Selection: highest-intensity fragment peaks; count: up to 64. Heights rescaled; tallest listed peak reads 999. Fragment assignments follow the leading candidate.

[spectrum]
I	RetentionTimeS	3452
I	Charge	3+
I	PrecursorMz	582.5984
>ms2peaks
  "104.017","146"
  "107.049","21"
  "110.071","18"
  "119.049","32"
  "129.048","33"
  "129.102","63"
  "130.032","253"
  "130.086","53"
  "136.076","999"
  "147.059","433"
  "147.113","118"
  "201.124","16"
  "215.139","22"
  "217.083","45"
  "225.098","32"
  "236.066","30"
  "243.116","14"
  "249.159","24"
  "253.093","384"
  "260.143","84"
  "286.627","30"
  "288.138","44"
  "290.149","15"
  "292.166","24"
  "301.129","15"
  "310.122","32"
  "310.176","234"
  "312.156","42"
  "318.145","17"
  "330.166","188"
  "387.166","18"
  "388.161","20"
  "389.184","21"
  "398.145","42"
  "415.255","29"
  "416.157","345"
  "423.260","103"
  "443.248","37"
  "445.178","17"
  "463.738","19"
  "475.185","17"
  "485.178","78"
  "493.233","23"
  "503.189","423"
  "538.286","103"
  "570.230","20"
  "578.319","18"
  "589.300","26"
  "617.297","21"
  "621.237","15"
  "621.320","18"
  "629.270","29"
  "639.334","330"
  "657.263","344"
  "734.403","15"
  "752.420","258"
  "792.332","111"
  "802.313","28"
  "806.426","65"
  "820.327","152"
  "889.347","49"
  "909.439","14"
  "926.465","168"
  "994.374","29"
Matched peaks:
  147.113 y1+ +K
  310.176 y2+ +Y
  423.260 y3+ +L
  538.286 y4+ +D
  639.334 y5+ +T
  752.420 y6+ +L
  926.465 y7+ +C[Propionamide]
  463.738 y7++
  253.093 b2+ +DH
  416.157 b3+ +Y
  503.189 b4+ +S
  657.263 b6+ +PG
  820.327 b7+ +Y
  994.374 b8+ +C[Propionamide]
  129.102 y1-H2O+
  130.086 y1-NH3+
  292.166 y2-H2O+
  621.320 y5-H2O+
  734.403 y6-H2O+
  909.439 y7-NH3+
  398.145 b3-H2O+
  485.178 b4-H2O+
  802.313 b7-H2O+
  225.098 a2+
  388.161 a3+
  629.270 a6+
  792.332 a7+
  215.139 internal-LT
  217.083 internal-TD
  260.143 internal-C[Propionamide]L-CO
  288.138 internal-C[Propionamide]L
  301.129 internal-HY
  312.156 internal-LTD-H2O
  318.145 internal-PGY
  330.166 internal-LTD
  389.184 internal-C[Propionamide]LT
  443.248 internal-LTDL
  493.233 internal-TDLY
  110.071 immonium H
  136.076 immonium Y
Leading candidate: DHYSPGYC[Propionamide]LTDLYK
Assignment confidence: 0.90
PTMs: propionamide on C8 | Chemical formula: C79H112N18O25S | Mass error: -1.9 ppm | Intensity explained: 79% | Bond coverage: 11 of 13 | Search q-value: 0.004 | Taxon: Plasmodium falciparum | Order not fixed by the main ion series: D1-H2, P5-G6

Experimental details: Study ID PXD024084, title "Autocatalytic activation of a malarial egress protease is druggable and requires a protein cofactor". Sample origin: Plasmodium falciparum 3D7. Conditions of this sample: material: schizonts (in human erythrocytes); extract: anti-HA immunoprecipitate, SDS-PAGE gel band; fraction: gel band A. Digest: trypsin. Tandem mass spectra were obtained on Orbitrap Fusion Lumos by means of HCD fragmentation.